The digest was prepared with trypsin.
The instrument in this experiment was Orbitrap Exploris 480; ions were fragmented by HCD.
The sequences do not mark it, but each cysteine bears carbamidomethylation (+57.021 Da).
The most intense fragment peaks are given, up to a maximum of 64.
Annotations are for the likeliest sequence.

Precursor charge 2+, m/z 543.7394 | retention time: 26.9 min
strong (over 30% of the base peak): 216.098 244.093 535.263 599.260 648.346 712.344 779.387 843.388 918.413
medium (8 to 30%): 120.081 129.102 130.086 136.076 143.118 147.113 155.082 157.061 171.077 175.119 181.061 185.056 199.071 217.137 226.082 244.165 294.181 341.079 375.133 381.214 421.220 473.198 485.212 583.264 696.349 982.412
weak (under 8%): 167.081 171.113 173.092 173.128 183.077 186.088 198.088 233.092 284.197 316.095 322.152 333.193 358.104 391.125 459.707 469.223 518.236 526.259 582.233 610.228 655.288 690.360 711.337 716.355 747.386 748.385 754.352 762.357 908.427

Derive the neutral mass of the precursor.
Applying (m/z − 1.00728) × 2 yields 1085.464 Da.

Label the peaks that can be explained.
y1 175.119
y2 322.152
y4 599.260
y5 712.344
y6 843.388
b2 244.093
b3 375.133
y3-64 421.220
y4-64 535.263
y4-17 582.233
y5-64 648.346
y6-64 779.387
y7-64 908.427
b2-18 226.082
b3-17 358.104
a2 216.098
immonium Y 136.076

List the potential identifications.
NEMINYM(+15.99)R
ID confidence: 0.99

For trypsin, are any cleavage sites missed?
It has none.

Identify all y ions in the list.
y1, y2, y4, y5 and y6.

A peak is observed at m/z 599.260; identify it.
m/z 599.260 represents y4, namely the last 4 residues (NYMR), charge 1+.